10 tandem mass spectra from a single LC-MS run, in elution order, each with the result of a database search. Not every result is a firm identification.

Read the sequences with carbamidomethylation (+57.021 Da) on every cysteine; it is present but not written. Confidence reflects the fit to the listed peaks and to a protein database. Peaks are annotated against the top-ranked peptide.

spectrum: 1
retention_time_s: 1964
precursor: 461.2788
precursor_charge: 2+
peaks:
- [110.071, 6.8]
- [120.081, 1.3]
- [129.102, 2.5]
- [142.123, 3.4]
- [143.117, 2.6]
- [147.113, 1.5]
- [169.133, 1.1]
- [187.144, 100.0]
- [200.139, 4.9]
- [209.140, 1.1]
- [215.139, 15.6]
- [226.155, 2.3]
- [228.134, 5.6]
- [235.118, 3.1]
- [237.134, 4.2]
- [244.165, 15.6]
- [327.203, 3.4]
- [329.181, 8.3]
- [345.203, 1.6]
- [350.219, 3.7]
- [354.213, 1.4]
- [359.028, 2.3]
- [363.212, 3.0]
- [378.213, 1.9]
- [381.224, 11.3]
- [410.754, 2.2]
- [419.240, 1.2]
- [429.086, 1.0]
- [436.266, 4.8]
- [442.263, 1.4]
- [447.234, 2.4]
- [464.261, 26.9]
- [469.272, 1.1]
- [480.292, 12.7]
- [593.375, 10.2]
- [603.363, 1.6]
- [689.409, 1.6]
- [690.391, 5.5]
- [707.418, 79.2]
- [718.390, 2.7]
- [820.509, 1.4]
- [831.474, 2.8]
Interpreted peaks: y1 +K at 147.113 | y2 +P at 244.165 | y3 +H at 381.224 | y4 +V at 480.292 | y5 +I at 593.375 | y6 +N at 707.418 | y6++ at 354.213 | y7 +I at 820.509 | y7++ at 410.754 | b2 +TI at 215.139 | b3 +N at 329.181 | b4 +I at 442.263 | y1-H2O at 129.102 | y2-H2O at 226.155 | y3-H2O at 363.212 | y6-NH3 at 690.391 | a2 at 187.144 | internal IN-CO at 200.139 | internal VH-CO at 209.140 | internal IN at 228.134 | internal HP at 235.118 | internal VH at 237.134 | internal NIV at 327.203 | internal IVH at 350.219 | internal NIVH at 464.261 | imm(H) at 110.071
Candidates:
- TINIVHPK (confidence 0.99)
Modifications: none | Precursor mass error: -1.4 ppm | Source protein: Phosphoserine aminotransferase (PSAT1, Q9Y617) | Taxon: Homo sapiens | Residues whose order the peaks leave open: none

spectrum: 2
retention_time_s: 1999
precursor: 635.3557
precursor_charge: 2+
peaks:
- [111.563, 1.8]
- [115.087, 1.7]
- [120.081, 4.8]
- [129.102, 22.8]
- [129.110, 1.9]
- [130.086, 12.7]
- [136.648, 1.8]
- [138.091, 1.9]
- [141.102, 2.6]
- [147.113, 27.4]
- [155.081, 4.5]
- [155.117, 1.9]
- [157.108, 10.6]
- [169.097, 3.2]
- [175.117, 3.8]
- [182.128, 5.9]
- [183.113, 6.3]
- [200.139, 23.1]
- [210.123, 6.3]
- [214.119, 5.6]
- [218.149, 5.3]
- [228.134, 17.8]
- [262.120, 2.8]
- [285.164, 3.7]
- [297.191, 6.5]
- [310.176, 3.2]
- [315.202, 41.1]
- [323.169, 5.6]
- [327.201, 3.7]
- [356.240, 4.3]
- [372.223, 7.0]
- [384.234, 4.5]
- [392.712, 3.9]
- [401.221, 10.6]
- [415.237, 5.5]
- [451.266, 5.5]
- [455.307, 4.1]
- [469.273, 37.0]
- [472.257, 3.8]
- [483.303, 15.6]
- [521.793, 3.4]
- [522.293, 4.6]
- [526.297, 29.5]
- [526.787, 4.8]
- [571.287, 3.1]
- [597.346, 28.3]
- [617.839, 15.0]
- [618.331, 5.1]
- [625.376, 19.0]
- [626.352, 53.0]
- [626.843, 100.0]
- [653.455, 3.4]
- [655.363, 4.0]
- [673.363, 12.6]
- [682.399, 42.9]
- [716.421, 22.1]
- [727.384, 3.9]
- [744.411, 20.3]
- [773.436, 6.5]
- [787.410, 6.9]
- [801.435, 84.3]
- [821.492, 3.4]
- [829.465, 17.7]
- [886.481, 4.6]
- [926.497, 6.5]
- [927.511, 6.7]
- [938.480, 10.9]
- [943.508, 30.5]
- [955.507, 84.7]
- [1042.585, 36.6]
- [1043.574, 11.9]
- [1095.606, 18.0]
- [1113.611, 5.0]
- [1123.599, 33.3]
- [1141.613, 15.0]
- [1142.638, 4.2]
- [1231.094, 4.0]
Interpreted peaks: y1 +K at 147.113 | y2 +A at 218.149 | y3 +P at 315.202 | y4 +G at 372.223 | y5 +P at 469.273 | y6 +G at 526.297 | y7 +F at 673.363 | y8 +N at 787.410 | y9 +V at 886.481 | y11 +QV at 1113.611 | b2 +RQ at 285.164 | b3 +V at 384.234 | b4 +V at 483.303 | b5 +N at 597.346 | b6 +F at 744.411 | b7 +G at 801.435 | b7++ at 401.221 | b9 +PG at 955.507 | b10++ +P at 526.787 | b11 +A at 1123.599 | y1-H2O at 129.102 | y1-NH3 at 130.086 | y2-H2O at 200.139 | y3-H2O at 297.191 | b6-NH3 at 727.384 | b7-NH3++ at 392.712 | b9-NH3 at 938.480 | a3 at 356.240 | a4 at 455.307 | a6 at 716.421 | a7 at 773.436 | a9 at 927.511 | a11 at 1095.606 | precursor-H2O++ at 626.352 | precursor-NH3++ at 626.843 | internal PA-CO at 141.102 | internal GP at 155.081 | internal PA at 169.097 | internal VN at 214.119 | internal QV at 228.134 | internal NF at 262.120 | internal PGPA at 323.169 | internal QVV at 327.201 | imm(F) at 120.081
Candidates:
- RQVVNFGPGPAK (confidence 0.99)
Modifications: none | Precursor mass error: -1.7 ppm | Source protein: Phosphoserine aminotransferase (PSAT1, Q9Y617) | Taxon: Homo sapiens | Residues whose order the peaks leave open: none

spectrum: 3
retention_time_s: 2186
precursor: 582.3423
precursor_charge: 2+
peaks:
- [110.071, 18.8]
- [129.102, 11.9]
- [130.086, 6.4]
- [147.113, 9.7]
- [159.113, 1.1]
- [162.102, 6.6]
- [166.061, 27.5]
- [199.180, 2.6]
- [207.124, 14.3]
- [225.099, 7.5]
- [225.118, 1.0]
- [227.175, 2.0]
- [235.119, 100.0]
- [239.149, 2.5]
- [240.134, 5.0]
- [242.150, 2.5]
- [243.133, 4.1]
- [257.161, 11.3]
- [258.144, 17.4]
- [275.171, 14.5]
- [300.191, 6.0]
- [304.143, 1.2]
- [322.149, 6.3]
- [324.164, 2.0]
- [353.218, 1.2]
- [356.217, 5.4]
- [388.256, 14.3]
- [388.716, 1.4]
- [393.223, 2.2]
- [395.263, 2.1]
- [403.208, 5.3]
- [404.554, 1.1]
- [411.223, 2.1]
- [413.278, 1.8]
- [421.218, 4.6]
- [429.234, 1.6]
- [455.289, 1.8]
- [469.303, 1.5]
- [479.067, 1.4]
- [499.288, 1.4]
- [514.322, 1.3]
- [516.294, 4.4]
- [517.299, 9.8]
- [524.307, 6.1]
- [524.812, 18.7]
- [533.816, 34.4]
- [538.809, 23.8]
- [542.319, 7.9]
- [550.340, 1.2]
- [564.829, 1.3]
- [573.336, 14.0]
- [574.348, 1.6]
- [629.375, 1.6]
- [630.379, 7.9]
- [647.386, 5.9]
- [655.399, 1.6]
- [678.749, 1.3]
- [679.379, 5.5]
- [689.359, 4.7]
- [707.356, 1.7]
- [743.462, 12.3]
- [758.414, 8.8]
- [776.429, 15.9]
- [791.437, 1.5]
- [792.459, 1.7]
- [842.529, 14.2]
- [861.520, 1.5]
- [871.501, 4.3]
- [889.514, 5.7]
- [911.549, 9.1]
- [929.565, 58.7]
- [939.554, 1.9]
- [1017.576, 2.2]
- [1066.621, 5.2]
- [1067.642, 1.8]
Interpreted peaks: y1 +K at 147.113 | y2 +Q at 275.171 | y3 +I at 388.256 | y4 +E at 517.299 | y5 +L at 630.379 | y6 +L at 743.462 | y7 +V at 842.529 | y8 +S at 929.565 | y9 +H at 1066.621 | y9++ at 533.816 | b2 +PH at 235.119 | b3 +S at 322.149 | b4 +V at 421.218 | b6 +LL at 647.386 | b7 +E at 776.429 | b7++ at 388.716 | b8 +I at 889.514 | b9 +Q at 1017.576 | y1-H2O at 129.102 | y1-NH3 at 130.086 | y2-H2O at 257.161 | y2-NH3 at 258.144 | y4-H2O at 499.288 | y8-H2O at 911.549 | y9-H2O++ at 524.812 | b3-H2O at 304.143 | b4-H2O at 403.208 | b5-H2O at 516.294 | b6-H2O at 629.375 | b7-H2O at 758.414 | b8-H2O at 871.501 | a2 at 207.124 | a4 at 393.223 | a8 at 861.520 | precursor-H2O++ at 573.336 | internal LL-CO at 199.180 | internal HS at 225.099 | internal LL at 227.175 | internal IQ at 242.150 | internal LE at 243.133 | internal SVL at 300.191 | internal HSV at 324.164 | internal LLE at 356.217 | internal SVLL at 413.278 | internal VLLE at 455.289 | internal LLEI at 469.303 | imm(H) at 110.071
Candidates:
- PHSVLLEIQK (confidence 0.99)
Modifications: none | Precursor mass error: -0.8 ppm | Source protein: Phosphoserine aminotransferase (PSAT1, Q9Y617) | Taxon: Homo sapiens | Residues whose order the peaks leave open: none

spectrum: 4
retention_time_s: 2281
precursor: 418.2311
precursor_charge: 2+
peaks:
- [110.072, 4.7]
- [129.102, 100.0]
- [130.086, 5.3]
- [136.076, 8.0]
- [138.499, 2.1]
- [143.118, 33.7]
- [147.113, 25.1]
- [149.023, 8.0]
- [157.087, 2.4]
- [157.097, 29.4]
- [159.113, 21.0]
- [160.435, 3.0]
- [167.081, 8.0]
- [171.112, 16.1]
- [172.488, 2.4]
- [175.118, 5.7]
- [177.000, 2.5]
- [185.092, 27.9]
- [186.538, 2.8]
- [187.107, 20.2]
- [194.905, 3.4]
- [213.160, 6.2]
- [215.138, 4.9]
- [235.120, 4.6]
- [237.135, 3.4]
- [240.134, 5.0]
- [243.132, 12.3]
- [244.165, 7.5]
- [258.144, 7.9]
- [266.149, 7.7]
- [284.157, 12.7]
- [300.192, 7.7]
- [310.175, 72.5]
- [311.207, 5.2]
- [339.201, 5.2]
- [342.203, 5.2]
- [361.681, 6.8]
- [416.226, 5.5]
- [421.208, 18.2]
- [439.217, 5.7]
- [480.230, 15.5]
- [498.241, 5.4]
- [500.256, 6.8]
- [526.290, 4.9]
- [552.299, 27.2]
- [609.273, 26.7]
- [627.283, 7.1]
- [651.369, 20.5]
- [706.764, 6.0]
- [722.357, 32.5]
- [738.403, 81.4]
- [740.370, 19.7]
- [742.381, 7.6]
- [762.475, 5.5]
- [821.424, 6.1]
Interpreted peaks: y1 +K at 147.113 | y2 +Y at 310.175 | y3 +E at 439.217 | y4 +L at 552.299 | y5 +V at 651.369 | y6 +S at 738.403 | b2 +PS at 185.092 | b3 +V at 284.157 | b5 +LE at 526.290 | y1-H2O at 129.102 | y1-NH3 at 130.086 | y3-H2O at 421.208 | b2-H2O at 167.081 | b3-H2O at 266.149 | a2 at 157.097 | internal SV-CO at 159.113 | internal SV at 187.107 | internal VL at 213.160 | internal LE-CO at 215.138 | internal LE at 243.132 | internal SVL at 300.192 | internal VLE at 342.203 | imm(Y) at 136.076
Candidates:
- PSVLEYK (confidence 0.99)
Modifications: none | Precursor mass error: -1.3 ppm | Source protein: Phosphoserine aminotransferase (PSAT1, Q9Y617) | Taxon: Homo sapiens | Residues whose order the peaks leave open: none

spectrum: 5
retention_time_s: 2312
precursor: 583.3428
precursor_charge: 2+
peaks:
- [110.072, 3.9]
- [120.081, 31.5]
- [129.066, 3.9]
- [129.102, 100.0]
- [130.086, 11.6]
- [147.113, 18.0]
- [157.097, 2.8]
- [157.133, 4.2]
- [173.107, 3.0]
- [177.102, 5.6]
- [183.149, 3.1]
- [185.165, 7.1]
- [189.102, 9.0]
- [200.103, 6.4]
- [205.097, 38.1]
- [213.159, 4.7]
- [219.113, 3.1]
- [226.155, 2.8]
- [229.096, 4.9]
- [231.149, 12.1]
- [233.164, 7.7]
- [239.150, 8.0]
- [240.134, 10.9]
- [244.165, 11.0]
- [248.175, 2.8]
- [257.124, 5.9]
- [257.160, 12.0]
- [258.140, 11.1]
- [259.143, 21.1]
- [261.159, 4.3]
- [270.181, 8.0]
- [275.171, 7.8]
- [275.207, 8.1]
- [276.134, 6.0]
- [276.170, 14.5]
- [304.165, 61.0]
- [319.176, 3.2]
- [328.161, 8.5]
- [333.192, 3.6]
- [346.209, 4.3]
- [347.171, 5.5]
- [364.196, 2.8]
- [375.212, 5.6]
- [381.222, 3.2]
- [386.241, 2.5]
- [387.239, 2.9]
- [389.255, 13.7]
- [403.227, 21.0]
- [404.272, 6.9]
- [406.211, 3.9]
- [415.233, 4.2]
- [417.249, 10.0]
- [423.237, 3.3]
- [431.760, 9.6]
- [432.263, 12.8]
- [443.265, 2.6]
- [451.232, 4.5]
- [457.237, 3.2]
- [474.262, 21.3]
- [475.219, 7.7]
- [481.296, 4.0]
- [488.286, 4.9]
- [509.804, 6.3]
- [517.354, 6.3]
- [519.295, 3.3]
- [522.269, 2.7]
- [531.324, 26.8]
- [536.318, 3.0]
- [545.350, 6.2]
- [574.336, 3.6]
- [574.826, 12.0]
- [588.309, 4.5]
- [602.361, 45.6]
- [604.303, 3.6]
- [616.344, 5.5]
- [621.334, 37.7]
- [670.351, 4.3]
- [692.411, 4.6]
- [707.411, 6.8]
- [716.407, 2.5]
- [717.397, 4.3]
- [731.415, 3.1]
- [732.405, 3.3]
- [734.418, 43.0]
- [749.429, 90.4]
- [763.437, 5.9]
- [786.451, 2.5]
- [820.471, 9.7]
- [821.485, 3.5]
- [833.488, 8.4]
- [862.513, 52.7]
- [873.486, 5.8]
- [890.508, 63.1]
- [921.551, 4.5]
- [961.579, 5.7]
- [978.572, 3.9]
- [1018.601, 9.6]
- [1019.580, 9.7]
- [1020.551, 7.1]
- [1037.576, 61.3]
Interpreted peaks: y1 +K at 147.113 | y2 +Q at 275.171 | y3 +A at 346.209 | y4 +G at 403.227 | y5 +A at 474.262 | y6 +F at 621.334 | y7 +I at 734.418 | y8 +V at 833.488 | y8++ at 417.249 | y9 +G at 890.508 | y10 +F at 1037.576 | y10++ at 519.295 | b2 +KF at 276.170 | b3 +G at 333.192 | b4 +V at 432.263 | b5 +I at 545.350 | b6 +F at 692.411 | b8 +AG at 820.471 | y1-H2O at 129.102 | y1-NH3 at 130.086 | y2-H2O at 257.160 | y5-NH3 at 457.237 | y6-NH3 at 604.303 | y7-NH3 at 717.397 | y10-NH3 at 1020.551 | b2-NH3 at 259.143 | b4-NH3 at 415.233 | a2 at 248.175 | precursor-H2O++ at 574.336 | precursor-NH3++ at 574.826 | internal AGA at 200.103 | internal GAQ at 257.124 | internal GVI at 270.181 | internal FAG at 276.134 | internal FGV at 304.165 | internal AGAQ at 328.161 | internal FAGA at 347.171 | imm(F) at 120.081
Candidates:
- KFGVIFAGAQK (confidence 0.90)
Modifications: none | Precursor mass error: +4.7 ppm | Source protein: Phosphoserine aminotransferase (PSAT1, Q9Y617) | Taxon: Homo sapiens | Residues whose order the peaks leave open: none

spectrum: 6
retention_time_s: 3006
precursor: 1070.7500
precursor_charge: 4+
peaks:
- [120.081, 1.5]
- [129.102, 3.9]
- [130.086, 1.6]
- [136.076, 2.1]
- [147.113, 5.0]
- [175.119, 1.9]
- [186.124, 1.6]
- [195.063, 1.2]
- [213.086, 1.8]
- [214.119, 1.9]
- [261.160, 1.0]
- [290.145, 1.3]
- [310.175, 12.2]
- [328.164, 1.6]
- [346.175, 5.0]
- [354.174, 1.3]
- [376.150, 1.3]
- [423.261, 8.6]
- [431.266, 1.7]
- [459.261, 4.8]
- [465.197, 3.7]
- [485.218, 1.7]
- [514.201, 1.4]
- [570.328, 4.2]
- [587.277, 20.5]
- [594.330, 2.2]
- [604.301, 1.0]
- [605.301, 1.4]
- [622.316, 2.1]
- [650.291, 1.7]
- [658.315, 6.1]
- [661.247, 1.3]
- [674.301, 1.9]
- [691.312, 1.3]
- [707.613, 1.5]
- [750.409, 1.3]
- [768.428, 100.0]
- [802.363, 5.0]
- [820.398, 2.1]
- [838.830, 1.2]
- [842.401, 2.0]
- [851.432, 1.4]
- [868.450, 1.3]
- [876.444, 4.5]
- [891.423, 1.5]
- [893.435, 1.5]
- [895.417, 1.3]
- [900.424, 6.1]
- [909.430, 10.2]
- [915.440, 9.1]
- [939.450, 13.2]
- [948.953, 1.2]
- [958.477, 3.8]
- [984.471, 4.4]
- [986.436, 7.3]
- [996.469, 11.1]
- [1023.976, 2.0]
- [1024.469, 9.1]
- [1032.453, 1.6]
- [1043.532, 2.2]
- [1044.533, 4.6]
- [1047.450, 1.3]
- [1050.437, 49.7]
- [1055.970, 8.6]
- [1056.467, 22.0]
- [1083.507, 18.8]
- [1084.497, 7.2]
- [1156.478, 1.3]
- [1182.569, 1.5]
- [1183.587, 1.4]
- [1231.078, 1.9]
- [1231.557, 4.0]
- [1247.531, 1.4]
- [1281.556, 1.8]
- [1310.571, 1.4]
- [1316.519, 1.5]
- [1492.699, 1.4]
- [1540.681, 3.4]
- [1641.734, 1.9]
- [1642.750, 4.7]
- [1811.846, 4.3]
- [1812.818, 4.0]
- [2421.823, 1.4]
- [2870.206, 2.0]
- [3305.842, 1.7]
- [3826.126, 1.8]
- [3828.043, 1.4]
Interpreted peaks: y1 +R at 175.119 | y2 +D at 290.145 | y5 +PAE at 587.277 | y6 +A at 658.315 | y8 +PS at 842.401 | y9 +P at 939.450 | y10 +G at 996.469 | y11 +S at 1083.507 | y12 +V at 1182.569 | y15 +DDQ at 1540.681 | y16 +T at 1641.734 | y18 +GL at 1811.846 | y24++ at 1231.557 | b30++ at 1642.750 | imm(F) at 120.081
Candidates:
- SMSAFDPLKNQDEINKN[Deamidated]VMSAFGLTDDQVSGPPSAPAEDR (confidence 0.40)
- SMSAFDPLKN[Deamidated]QDEINKNVMSAFGLTDDQVSGPPSAPAEDR (confidence 0.20)
- SMSAFDPLKNQDEIN[Deamidated]KNVMSAFGLTDDQVSGPPSAPAEDR (confidence 0.15)
- SMSAFDPLKNQ[Deamidated]DEINKNVMSAFGLTDDQVSGPPSAPAEDR (confidence 0.10)
- other (confidence 0.15)
Localization is not certain.
Source protein: Protein TFG (TFG, Q92734) | Taxon: Homo sapiens

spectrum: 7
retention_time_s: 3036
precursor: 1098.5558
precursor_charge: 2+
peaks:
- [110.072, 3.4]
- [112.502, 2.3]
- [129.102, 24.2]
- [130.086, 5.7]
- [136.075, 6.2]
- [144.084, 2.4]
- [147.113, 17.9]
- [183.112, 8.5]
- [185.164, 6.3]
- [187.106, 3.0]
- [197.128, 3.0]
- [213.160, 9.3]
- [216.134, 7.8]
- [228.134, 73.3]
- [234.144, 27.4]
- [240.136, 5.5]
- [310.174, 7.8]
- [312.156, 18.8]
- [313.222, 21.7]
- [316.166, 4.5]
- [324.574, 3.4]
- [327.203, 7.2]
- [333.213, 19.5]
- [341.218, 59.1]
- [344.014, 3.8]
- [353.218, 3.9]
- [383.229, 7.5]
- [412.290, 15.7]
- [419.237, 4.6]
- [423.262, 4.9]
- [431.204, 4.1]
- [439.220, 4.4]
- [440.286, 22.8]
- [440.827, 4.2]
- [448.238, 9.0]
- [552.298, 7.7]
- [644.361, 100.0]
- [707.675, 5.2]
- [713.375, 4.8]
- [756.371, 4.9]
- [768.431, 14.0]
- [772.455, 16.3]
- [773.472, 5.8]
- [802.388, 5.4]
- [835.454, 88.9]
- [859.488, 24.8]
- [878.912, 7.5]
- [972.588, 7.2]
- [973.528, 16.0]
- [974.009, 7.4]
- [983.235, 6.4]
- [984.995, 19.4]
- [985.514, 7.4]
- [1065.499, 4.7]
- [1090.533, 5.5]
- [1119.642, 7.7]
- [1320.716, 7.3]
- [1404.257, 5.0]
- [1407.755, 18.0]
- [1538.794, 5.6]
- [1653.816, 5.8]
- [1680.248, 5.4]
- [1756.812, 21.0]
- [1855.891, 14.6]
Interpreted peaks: y1 +K at 147.113 | y2 +S at 234.144 | y3 +V at 333.213 | y4 +D at 448.238 | y6 +PV at 644.361 | y7 +K at 772.455 | y8 +S at 859.488 | y10 +FL at 1119.642 | y12 +SN at 1320.716 | y13 +S at 1407.755 | y14 +M at 1538.794 | y15 +D at 1653.816 | y1-H2O at 129.102 | y1-NH3 at 130.086 | y2-H2O at 216.134 | internal PVD at 312.156
Candidates:
- AVLVCDMSSNFLSKPVDVSK (confidence 0.99)
Modifications: only the fixed ones | Precursor mass error: +0.2 ppm | Source protein: Phosphoserine aminotransferase (PSAT1, Q9Y617) | Taxon: Homo sapiens | Residues whose order the peaks leave open: A1-C5, S9-N10, F11-L12, P15-V16

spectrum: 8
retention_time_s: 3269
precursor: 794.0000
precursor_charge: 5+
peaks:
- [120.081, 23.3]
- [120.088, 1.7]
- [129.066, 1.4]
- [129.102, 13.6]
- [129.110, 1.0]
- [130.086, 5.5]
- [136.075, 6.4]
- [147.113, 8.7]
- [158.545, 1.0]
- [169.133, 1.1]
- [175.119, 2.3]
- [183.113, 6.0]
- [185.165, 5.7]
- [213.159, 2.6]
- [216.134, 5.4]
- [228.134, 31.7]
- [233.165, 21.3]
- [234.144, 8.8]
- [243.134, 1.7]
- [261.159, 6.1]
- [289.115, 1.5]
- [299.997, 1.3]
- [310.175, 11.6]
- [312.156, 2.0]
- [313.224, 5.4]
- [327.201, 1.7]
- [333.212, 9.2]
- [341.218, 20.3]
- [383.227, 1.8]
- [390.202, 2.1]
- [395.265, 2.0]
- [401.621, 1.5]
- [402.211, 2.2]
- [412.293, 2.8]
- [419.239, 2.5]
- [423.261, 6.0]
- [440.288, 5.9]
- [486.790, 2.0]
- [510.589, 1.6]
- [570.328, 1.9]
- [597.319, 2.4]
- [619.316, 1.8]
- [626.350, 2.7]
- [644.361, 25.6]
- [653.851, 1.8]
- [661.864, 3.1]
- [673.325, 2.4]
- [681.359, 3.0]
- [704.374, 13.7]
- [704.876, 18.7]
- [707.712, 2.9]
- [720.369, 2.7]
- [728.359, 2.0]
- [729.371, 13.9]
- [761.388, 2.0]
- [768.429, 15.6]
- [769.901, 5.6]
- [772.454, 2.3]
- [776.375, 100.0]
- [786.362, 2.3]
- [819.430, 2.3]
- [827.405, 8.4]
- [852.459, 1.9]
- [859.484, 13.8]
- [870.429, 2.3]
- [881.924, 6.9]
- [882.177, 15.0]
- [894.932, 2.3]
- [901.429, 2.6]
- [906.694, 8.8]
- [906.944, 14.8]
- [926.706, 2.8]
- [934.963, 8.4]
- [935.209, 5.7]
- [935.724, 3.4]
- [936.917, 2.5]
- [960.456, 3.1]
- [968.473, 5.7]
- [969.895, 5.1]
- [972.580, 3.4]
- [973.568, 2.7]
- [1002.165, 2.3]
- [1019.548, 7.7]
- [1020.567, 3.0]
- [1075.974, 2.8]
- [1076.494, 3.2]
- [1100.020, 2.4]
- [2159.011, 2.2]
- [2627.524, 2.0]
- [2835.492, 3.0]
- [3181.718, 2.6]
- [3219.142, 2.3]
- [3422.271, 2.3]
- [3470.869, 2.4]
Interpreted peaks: y1 +K at 147.113 | y2 +S at 234.144 | y3 +V at 333.212 | y6 +PVD at 644.361 | y7 +K at 772.454 | y8 +S at 859.484 | y9 +L at 972.580 | y9++ at 486.790 | y13++ at 704.374 | y14++ +M at 769.901 | y15++ +D at 827.405 | b6++ at 312.156 | y1-H2O at 129.102 | y1-NH3 at 130.086 | y2-H2O at 216.134 | y6-H2O at 626.350 | y14-NH3++ at 761.388 | internal GAV at 228.134 | internal SSN at 289.115 | internal GAVL at 341.218 | imm(F) at 120.081 | y13++ 13C at 704.876
Candidates:
- ETVHGVEFDFIPDVKGAVLVCDMSSNFLSKPVDVSK (confidence 0.90)
Modifications: only the fixed ones | Precursor mass error: +1.1 ppm | Source protein: Phosphoserine aminotransferase (PSAT1, Q9Y617) | Taxon: Homo sapiens | Residues whose order the peaks leave open: E1-V6, E7-C21, S24-F27, P31-D33

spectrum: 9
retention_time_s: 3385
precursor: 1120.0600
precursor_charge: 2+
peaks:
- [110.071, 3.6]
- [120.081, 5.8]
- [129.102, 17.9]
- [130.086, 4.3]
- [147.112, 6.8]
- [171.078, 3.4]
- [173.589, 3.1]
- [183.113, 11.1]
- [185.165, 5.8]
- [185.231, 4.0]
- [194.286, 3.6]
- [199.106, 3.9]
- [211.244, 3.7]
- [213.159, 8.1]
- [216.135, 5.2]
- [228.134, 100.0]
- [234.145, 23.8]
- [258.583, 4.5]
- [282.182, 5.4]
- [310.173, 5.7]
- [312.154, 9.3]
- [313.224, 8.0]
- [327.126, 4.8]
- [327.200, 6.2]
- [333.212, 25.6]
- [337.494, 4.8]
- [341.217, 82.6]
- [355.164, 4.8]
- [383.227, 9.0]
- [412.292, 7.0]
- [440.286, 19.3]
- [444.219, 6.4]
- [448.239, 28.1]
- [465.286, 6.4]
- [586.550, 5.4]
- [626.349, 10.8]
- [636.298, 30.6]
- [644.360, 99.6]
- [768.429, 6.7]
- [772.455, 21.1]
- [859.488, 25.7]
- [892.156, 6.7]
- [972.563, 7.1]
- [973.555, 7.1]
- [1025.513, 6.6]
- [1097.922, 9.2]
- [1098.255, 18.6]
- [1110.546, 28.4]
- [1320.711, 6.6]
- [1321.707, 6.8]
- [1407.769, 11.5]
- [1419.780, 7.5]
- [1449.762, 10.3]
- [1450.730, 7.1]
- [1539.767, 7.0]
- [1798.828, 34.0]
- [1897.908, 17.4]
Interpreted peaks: y1 +K at 147.112 | y2 +S at 234.145 | y3 +V at 333.212 | y4 +D at 448.239 | y6 +PV at 644.360 | y7 +K at 772.455 | y8 +S at 859.488 | y9 +L at 972.563 | y12 +SNF at 1320.711 | b3 +[Carbamyl]-AVL at 327.200 | y1-H2O at 129.102 | y1-NH3 at 130.086 | y2-H2O at 216.135 | y6-H2O at 626.349 | internal PVD at 312.154 | imm(F) at 120.081 | y12 13C at 1321.707
Candidates:
- [Carbamyl]-AVLVCDMSSNFLSKPVDVSK (confidence 0.98)
Modifications: carbamylation on the N-terminus | Precursor mass error: +1.3 ppm | Source protein: Phosphoserine aminotransferase (PSAT1, Q9Y617) | Taxon: Homo sapiens | Residues whose order the peaks leave open: A1-L3, V4-S8, S9-F11, P15-V16

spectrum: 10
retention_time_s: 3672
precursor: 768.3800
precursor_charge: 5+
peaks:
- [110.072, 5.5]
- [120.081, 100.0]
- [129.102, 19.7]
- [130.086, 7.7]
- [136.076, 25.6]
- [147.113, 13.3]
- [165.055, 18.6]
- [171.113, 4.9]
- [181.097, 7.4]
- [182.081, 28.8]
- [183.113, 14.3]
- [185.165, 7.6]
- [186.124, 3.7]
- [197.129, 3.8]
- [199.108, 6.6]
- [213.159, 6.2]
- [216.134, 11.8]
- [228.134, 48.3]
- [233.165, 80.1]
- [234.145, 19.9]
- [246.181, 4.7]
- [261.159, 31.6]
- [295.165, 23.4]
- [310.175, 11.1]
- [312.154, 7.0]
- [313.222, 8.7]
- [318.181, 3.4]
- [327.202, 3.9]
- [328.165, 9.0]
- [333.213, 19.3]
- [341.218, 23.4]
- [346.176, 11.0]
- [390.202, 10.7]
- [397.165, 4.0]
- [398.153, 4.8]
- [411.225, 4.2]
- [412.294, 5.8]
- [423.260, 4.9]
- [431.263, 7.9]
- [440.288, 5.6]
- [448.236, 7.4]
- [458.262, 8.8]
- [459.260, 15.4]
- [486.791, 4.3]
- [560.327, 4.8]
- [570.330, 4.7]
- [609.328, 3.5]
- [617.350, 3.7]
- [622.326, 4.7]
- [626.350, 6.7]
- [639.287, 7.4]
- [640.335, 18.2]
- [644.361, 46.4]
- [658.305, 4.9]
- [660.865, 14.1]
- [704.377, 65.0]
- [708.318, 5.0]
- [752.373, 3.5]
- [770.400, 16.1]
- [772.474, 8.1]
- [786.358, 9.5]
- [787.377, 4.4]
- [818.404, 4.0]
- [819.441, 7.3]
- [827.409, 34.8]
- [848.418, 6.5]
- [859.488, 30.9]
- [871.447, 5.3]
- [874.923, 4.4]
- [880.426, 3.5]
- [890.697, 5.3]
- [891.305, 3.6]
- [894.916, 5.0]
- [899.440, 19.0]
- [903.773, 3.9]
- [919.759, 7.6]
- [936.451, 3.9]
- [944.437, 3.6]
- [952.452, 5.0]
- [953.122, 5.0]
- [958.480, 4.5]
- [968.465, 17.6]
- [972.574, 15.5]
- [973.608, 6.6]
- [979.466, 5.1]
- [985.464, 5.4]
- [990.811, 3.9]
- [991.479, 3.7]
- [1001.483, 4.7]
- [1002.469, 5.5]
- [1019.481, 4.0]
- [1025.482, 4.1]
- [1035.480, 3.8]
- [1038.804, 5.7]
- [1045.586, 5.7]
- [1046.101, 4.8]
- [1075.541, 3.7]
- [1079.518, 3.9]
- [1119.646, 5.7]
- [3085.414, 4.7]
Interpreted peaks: y1 +K at 147.113 | y2 +S at 234.145 | y3 +V at 333.213 | y4 +D at 448.236 | y6 +PV at 644.361 | y8 +SK at 859.488 | y9 +L at 972.574 | y9++ at 486.791 | y10 +F at 1119.646 | y10++ at 560.327 | y11++ +N at 617.350 | y12++ +S at 660.865 | y13++ +S at 704.377 | y15++ +DM at 827.409 | y1-H2O at 129.102 | y1-NH3 at 130.086 | y2-H2O at 216.134 | y6-H2O at 626.350 | y15-H2O++ at 818.404 | b2-H2O at 183.113 | b7-H2O at 752.373 | b16-NH3++ at 848.418 | internal GAV at 228.134 | internal PDV at 312.154 | internal GAVL at 341.218 | internal PVDV at 411.225 | imm(H) at 110.072 | imm(F) at 120.081
Candidates:
- TVHGVEFDFIPDVKGAVLVCDMSSNFLSKPVDVSK selected as M+1 (confidence 0.90)
Modifications: only the fixed ones | Source protein: Phosphoserine aminotransferase (PSAT1, Q9Y617) | Taxon: Homo sapiens | Residues whose order the peaks leave open: T1-C20, D21-M22, S28-K29, P30-V31

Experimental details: Species sampled: Homo sapiens. The spectra were recorded with HCD fragmentation.